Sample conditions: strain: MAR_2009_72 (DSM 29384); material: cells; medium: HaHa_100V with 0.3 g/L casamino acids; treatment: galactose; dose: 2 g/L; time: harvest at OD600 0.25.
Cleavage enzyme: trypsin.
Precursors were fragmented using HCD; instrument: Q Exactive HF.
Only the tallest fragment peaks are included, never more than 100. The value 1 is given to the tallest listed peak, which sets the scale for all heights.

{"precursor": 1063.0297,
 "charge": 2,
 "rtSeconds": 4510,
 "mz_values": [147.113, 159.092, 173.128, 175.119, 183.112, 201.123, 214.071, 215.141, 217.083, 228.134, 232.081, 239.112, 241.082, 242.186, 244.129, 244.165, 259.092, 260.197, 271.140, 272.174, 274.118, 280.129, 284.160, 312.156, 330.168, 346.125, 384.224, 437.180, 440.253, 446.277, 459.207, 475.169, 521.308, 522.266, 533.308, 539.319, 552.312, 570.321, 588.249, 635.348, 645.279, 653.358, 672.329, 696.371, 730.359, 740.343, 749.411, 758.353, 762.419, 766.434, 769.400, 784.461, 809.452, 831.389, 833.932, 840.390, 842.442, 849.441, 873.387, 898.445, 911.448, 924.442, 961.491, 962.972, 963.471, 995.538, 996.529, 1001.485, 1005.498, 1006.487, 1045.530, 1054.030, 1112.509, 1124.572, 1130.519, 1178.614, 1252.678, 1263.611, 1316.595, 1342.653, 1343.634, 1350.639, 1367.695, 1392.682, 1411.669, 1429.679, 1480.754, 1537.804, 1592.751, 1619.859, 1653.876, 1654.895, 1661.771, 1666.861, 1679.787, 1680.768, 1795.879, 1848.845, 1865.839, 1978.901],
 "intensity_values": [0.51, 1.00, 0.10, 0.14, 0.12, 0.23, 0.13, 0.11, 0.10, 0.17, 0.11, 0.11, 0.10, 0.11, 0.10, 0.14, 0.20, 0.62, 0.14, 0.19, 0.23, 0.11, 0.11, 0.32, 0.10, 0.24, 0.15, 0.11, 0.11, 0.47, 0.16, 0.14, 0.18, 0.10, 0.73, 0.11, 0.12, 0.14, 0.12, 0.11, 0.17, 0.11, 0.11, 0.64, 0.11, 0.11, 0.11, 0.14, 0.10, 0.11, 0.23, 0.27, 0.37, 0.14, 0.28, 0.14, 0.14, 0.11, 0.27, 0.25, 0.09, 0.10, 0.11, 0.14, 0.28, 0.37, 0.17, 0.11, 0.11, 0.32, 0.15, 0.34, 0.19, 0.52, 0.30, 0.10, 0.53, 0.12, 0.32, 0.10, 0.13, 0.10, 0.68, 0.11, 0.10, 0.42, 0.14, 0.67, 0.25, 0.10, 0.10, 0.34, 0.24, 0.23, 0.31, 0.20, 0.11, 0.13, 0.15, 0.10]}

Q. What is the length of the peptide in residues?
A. The peptide has 17 residues.

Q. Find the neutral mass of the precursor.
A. Neutral mass = 2 × (m/z − 1.00728) = 2124.045 Da.

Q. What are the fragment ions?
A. y1 147.113, imm(W) 159.092, a2 173.128, b2-H2O 183.112, b2 201.123, int(SE) 217.083, int(EE-H2O) 241.082, y2-H2O 242.186, int(DK) 244.129, int(EE) 259.092, y2 260.197, int(SW) 274.118, b3-H2O 312.156, b3 330.168, int(SEE) 346.125, int(YSW) 437.180, y3 446.277, b4 459.207, int(SEEE) 475.169, y4 533.308, b5 588.249, b6 645.279, y5 696.371, a7 730.359, b7-H2O 740.343, b7 758.353, y12^2+ 769.400, y6 809.452, b14-H2O^2+ 831.389, y13^2+ 833.932, b14^2+ 840.390, b8 873.387, y14^2+ 898.445, b15-H2O^2+ 924.442, y15^2+ 962.972, y15^2+ M+1 963.471, y7 995.538, b9 1001.485, y16^2+ 1006.487, parent-H2O^2+ 1054.030, b10-H2O 1112.509, y8 1124.572, b10 1130.519, y9 1252.678, b11 1316.595, y10 1367.695, b12-H2O 1411.669, b12 1429.679, y12 1537.804, b13 1592.751, b14-H2O 1661.771, y13 1666.861, b14 1679.787, y14 1795.879, b15-NH3 1848.845, b15 1865.839

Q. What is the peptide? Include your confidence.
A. LSEEEGLDKEWLYSWIK
Estimated confidence: 99%